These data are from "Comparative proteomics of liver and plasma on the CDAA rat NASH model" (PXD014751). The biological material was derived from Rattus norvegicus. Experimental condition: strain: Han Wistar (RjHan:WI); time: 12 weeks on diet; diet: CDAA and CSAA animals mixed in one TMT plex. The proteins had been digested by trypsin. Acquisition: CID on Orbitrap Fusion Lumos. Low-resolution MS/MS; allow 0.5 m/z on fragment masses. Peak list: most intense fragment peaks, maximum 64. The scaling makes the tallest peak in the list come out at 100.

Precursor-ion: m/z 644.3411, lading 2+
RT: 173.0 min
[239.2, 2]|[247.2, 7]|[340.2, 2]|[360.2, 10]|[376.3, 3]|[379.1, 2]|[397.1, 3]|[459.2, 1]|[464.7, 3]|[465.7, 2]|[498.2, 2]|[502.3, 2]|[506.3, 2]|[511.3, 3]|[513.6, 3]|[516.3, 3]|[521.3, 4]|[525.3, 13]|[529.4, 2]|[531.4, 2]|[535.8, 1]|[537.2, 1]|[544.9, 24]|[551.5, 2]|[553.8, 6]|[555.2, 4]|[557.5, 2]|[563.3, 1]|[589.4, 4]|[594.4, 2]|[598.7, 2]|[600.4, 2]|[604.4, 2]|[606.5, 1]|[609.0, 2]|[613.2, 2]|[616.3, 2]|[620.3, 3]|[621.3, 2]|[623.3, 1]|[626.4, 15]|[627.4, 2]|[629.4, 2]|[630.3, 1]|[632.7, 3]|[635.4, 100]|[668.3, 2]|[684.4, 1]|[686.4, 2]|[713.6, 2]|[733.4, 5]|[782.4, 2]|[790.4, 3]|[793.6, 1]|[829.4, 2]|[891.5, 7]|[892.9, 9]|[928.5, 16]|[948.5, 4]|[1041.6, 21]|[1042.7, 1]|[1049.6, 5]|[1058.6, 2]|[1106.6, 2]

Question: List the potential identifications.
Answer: {"[TMT6plex]-IYNLGTGTGY": "near certain, 99%"}

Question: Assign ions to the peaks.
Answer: y2 at 239.2, y3 at 340.2, y4 at 397.1, y5 at 498.2, y6 at 555.2, b3 at 620.3, p-H2O 2+ at 635.4, b4 at 733.4, b5 at 790.4, b6 at 891.5, y9-NH3 at 928.5, b7 at 948.5, b8 at 1049.6

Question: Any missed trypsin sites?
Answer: No.